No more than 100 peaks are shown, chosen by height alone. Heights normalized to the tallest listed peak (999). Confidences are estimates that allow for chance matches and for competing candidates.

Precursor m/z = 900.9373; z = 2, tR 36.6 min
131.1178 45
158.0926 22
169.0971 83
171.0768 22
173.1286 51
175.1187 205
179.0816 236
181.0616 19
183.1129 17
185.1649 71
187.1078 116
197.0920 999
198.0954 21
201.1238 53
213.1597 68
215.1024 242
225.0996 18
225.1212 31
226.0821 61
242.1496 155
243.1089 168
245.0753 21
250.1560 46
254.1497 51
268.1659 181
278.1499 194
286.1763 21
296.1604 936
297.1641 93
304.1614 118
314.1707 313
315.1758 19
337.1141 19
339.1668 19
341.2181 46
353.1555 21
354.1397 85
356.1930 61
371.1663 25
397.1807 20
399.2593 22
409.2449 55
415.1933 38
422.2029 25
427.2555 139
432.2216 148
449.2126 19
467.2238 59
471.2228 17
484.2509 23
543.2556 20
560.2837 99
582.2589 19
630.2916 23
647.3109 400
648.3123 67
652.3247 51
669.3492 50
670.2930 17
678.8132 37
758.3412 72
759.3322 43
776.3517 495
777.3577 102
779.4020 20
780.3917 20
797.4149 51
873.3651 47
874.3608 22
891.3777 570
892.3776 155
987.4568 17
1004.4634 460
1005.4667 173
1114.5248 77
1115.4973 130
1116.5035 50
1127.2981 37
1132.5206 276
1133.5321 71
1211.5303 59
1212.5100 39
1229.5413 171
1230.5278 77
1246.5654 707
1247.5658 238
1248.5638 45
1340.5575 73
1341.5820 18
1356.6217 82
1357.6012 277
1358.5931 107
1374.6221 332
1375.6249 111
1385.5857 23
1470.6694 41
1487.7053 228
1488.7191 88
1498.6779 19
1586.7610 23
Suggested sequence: [Acetyl]-ATVLQNQLDESQQER 75%
Ion assignments: b2-H2O at 197.0920, b3-H2O at 296.1604, y10 at 1246.5654, y7 at 891.3777, y6 at 776.3517, y8 at 1004.4634, y5 at 647.3109, y11 at 1374.6221, b3 at 314.1707, y11-NH3 at 1357.6012, y9 at 1132.5206, b2 at 215.1024, y10 13C at 1247.5658, y12 at 1487.7053, y1 at 175.1187, y8 13C at 1005.4667, y10-NH3 at 1229.5413, internal QN at 243.1089, internal LQ at 242.1496, y7 13C at 892.3776, y3 at 432.2216, b4 at 427.2555, y9-NH3 at 1115.4973, y2 at 304.1614, a2 at 187.1078, y11 13C at 1375.6249, y11-NH3 13C at 1358.5931, y6 13C at 777.3577, y4 at 560.2837, b3-H2O 13C at 297.1641, y12 13C at 1488.7191, y11-H2O at 1356.6217, y6-H2O at 758.3412, internal VL-CO at 185.1649, y9 13C at 1133.5321, internal VL at 213.1597, y5 13C at 648.3123, internal LQN at 356.1930, b4-H2O at 409.2449, internal TV at 201.1238, b7 at 797.4149, b6-NH3 at 652.3247, internal TV-CO at 173.1286, b6 at 669.3492, y9-NH3 13C at 1116.5035, y7-H2O at 873.3651, internal VLQ at 341.2181, y10 13C2 at 1248.5638, y6-NH3 at 759.3322, y12-NH3 at 1470.6694, y3-NH3 at 415.1933, y11-H2O 2+ at 678.8132, internal QNQ at 371.1663, internal LQNQ at 484.2509, a4 at 399.2593, y1-NH3 at 158.0926, y7-H2O 13C at 874.3608, b2-H2O 13C at 198.0954, internal DE at 245.0753, a3 at 286.1763, b7-NH3 at 780.3917, y4-NH3 at 543.2556, b7-H2O at 779.4020, b3 13C at 315.1758, internal NQLD at 471.2228, internal TV-H2O at 183.1129

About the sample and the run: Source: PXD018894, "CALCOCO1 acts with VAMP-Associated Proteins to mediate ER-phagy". Source species: Homo sapiens. Experimental condition: strain: Flp-In T-REx HEK293; material: cell lysate; genotype: stable expression of EGFP-CALCOCO1; treatment: bait: EGFP-CALCOCO1; extract: GFP immunoprecipitate. Proteins were digested with trypsin. Instrument: Q Exactive (fragmentation by HCD).